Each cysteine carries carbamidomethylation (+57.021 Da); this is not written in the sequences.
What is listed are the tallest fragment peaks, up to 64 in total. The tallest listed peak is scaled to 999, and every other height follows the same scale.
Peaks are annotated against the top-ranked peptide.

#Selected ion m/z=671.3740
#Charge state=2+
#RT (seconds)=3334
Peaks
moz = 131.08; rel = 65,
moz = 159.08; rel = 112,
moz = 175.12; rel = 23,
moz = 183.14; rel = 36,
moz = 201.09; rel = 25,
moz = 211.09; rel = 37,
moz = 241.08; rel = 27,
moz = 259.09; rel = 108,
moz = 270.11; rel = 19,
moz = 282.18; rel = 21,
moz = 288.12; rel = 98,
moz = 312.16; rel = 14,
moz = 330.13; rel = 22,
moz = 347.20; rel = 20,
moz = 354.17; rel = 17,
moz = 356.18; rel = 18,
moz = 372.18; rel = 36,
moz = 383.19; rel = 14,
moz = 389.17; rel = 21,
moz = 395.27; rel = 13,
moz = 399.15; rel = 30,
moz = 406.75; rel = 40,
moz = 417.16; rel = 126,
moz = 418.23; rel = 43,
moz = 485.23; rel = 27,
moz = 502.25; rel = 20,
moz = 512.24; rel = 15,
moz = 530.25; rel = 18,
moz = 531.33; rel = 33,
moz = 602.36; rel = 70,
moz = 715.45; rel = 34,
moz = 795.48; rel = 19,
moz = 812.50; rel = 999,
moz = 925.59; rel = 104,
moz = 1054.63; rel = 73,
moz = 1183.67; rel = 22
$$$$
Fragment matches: y1 = 175.12, y3 = 347.20, y5 = 531.33, y6 = 602.36, y7 = 715.45, y8 = 812.50, y8++ = 406.75, y9 = 925.59, y10 = 1054.63, y11 = 1183.67, b2 = 159.08, b3 = 288.12, b4 = 417.16, b5 = 530.25, y8-NH3 = 795.48, b3-H2O = 270.11, b4-H2O = 399.15, b5-H2O = 512.24, a2 = 131.08, a4 = 389.17, a5 = 502.25, int. AE = 201.09, int. EE-H2O = 241.08, int. EE = 259.09, int. PIA = 282.18, int. AEE = 330.13, int. EEL-H2O = 354.17, int. EEL = 372.18, int. LPIA = 395.27
Suggested sequence: SAEELPIALATAR
Reliability: 0.99
PTMs: none; Chemical formula: C58H100N16O20; Mass error: +2.6 ppm; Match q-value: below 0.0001; Protein: Biotin carboxylase (accC, Q57DK3); Observed mass: 1340.733 Da; Residues whose order the peaks leave open: S1-A2, L9-A10, T11-A12

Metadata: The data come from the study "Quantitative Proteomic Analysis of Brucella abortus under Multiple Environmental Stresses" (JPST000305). organism=Brucella abortus. Sample conditions: strain: 104-M; material: cells. Protease: trypsin. Spectra were acquired on Q Exactive.